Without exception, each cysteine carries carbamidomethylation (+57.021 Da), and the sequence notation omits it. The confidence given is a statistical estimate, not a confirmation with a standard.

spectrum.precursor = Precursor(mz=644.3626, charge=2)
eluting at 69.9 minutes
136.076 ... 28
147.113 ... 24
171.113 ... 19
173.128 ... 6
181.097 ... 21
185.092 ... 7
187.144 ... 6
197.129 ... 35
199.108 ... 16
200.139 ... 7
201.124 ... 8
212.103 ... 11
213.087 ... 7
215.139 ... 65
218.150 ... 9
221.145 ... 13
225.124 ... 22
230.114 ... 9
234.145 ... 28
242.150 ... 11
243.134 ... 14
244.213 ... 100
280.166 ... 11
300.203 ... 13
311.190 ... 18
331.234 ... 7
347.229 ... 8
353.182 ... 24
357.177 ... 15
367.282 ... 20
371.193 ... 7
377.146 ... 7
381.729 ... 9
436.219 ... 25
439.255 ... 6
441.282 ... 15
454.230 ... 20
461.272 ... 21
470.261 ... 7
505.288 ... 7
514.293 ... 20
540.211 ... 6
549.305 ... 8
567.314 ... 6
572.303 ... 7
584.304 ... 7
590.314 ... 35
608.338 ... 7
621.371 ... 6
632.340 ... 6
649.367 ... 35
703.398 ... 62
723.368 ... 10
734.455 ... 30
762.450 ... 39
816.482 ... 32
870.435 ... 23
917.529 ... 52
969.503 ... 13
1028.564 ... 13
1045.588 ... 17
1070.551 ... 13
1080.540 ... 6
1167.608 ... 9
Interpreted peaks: a2 215.14 | y6 703.40 | y8 917.53 | y5 590.31 | y7 816.48 | y2 234.15 | b3-H2O 353.18 | y1 147.11 | b2-H2O 225.12 | y4 461.27 | b4-H2O 454.23 | y9-H2O^2+ 514.29 | y9 1045.59 | internal LEN 357.18 | b2 243.13 | y9-NH3 1028.56 | internal QT-H2O 212.10 | internal LQ 242.15 | internal QT 230.11 | y3 347.23 | internal IS 201.12 | b3 371.19 | internal LLEN 470.26 | y5-H2O 572.30 | internal IS-CO 173.13 | b5-H2O 567.31
Call: ELQTLLENISK
Est. probability: 99%
Calculated mass: 1286.7082 Da
Explained intensity: 47%
Organism: Entamoeba histolytica
Neutral mass: 1286.711 Da

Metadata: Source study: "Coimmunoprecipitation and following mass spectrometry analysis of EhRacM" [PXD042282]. The sample is from Entamoeba histolytica HM-1:IMSS. Conditions of this sample: strain: HM-1:IMSS; material: trophozoites; genotype: HA-EhRacM overexpression; treatment: DSP crosslinking; medium: BIS medium; extract: anti-HA co-immunoprecipitation eluate. For digestion, trypsin was used. Instrument used: Orbitrap Fusion Lumos.